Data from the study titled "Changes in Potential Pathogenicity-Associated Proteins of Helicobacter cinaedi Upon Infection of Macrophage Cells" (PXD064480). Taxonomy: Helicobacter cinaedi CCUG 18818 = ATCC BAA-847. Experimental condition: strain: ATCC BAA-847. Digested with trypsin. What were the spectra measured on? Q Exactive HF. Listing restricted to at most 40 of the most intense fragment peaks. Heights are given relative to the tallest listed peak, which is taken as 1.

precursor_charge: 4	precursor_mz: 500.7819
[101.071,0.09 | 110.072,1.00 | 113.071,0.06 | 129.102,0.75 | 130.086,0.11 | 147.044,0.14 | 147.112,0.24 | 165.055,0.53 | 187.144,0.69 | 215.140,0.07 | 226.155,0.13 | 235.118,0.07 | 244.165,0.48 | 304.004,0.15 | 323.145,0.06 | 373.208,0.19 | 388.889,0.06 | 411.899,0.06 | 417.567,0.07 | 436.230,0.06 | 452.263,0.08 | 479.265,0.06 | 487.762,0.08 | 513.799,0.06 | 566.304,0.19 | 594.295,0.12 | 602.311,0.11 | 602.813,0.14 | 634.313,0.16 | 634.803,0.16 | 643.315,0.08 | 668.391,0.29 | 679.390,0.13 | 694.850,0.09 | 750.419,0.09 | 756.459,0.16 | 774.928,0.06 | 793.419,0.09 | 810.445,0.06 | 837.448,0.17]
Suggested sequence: TKKDQQALLHSALNAHPK
How sure: 99%
PTMs: none
Formula: C87H146N28O26
Error: +1.1 ppm
Protein: Dihydroorotase (pyrC_2, A0AAI8QGB6)
Residues whose order the peaks leave open: T1-L9
Peak labels: 101.071 [imm(Q)], 110.072 [imm(H)], 129.102 [y1-18], 130.086 [y1-17], 147.112 [y1], 226.155 [y2-18], 244.165 [y2], 323.145 [internal NAH], 417.567 [b11^3], 436.230 [internal LNAH], 452.263 [y4], 487.762 [y9^2], 513.799 [b9^2], 566.304 [y5], 679.390 [y6], 750.419 [y7], 774.928 [b14^2], 810.445 [b15^2], 837.448 [y8]